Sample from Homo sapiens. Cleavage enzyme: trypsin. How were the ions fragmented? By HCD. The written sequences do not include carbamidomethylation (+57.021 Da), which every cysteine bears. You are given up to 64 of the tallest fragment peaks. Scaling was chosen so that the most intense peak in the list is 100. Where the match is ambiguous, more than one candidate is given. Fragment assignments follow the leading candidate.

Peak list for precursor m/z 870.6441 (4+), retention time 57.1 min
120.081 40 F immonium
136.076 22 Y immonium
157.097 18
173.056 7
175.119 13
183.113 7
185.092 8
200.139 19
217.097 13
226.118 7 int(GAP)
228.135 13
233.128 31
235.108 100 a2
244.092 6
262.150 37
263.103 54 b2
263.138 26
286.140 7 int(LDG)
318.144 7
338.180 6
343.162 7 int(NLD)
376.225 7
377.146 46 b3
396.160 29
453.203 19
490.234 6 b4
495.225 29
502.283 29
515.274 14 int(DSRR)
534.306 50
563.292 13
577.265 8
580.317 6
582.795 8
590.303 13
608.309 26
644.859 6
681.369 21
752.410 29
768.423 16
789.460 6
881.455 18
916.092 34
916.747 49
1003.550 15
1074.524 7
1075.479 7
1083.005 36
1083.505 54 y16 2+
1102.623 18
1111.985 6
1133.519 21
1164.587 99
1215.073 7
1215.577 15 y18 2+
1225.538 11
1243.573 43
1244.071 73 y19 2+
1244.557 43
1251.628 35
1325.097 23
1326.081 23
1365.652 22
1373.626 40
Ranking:
#1 DFNLDGAPYGYTPFCDSRREM[+15.9949]DGYRFWK	60%
#2 anything else	40%